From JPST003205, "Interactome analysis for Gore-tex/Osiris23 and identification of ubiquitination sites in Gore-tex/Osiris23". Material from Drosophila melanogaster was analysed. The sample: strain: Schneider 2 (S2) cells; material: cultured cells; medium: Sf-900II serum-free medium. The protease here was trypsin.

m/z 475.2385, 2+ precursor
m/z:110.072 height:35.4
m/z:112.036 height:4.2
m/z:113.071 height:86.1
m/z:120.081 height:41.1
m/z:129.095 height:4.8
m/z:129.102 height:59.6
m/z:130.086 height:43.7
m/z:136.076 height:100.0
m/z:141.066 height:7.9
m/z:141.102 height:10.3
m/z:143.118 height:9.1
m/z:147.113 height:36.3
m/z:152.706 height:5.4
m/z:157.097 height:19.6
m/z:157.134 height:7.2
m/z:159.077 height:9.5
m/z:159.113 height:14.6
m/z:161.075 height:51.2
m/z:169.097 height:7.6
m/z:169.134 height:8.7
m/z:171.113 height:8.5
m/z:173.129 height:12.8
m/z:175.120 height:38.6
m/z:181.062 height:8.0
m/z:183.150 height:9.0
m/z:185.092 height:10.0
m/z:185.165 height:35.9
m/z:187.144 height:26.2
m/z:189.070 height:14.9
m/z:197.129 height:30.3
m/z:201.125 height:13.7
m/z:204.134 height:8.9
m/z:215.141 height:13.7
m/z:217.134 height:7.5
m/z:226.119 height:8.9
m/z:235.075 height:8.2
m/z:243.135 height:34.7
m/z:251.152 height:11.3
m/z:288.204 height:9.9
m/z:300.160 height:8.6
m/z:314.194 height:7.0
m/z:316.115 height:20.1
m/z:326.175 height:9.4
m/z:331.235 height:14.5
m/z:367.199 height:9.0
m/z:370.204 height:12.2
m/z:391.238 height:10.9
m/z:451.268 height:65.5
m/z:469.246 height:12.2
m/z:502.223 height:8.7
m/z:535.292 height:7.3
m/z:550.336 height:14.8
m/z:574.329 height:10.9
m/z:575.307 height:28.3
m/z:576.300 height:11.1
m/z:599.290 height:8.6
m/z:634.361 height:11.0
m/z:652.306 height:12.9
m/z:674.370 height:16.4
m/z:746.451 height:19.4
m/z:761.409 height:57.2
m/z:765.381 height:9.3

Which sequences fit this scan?
  GMSVDEALK, secure, 98%

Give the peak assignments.
129.102: y1-H2O
130.086: y1-NH3
147.113: y1
161.075: a2
189.070: b2
316.115: int(DEA)
331.235: y3
575.307: y5
674.370: y6
761.409: y7